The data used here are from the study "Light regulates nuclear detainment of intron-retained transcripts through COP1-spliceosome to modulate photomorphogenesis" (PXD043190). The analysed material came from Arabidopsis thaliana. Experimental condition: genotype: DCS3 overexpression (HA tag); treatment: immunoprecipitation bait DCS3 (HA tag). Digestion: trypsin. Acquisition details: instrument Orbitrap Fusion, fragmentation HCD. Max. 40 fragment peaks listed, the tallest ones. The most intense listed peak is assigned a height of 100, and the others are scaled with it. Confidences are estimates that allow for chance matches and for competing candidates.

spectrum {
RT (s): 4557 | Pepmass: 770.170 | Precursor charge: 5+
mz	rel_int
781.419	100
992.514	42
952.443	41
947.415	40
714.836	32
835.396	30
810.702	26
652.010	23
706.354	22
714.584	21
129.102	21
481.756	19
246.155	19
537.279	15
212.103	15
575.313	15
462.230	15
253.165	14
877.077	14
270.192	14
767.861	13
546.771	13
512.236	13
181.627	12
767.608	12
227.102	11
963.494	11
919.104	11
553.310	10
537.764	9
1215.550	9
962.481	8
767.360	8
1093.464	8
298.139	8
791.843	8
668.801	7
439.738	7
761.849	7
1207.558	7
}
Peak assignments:
246.16 y_2 +AR
462.23 y_4 +SE
575.31 y_5 +L
706.35 y_6 +M
835.40 y_7 +E
963.49 y_8 +K
546.77 y_9 2+ +E
1207.56 y_10 +D
668.80 y_11 2+ +E
791.84 y_13 2+ +MD
947.42 y_16 2+ +PVD
1215.55 y_21 2+
810.70 y_21 3+
877.08 y_23 3+ +AK
952.44 y_25 3+ +PE
270.19 b_2 +LR
553.31 b_5 +PGE
781.42 b_7 +ID
439.74 b_8 2+ +P
992.51 b_9 +N
652.01 b_18 3+
919.10 b_25 3+
537.76 y_9-H2O 2+
253.17 b_2-NH3
212.10 int(PN)
227.10 int(PE)
298.14 int(PEA)
512.24 int(PGEID)
537.28 int(PARPD)
Best candidate: LRPGEIDPNPEAKPARPDPVDMDEDEKEMLSEAR (99%)
Chemical formula: C161H260N46O59S2
Monoisotopic mass: 3845.8200 Da
Explained intensity: 78%
Backbone bonds with an ion: 18 of 33
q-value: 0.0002
Observed mass: 3845.814 Da
Residues the ladder does not order: L1-R2, P3-E5, I6-D7, P10-E11, A12-K13, P14-D18, P19-D21, M22-D23, S31-E32, A33-R34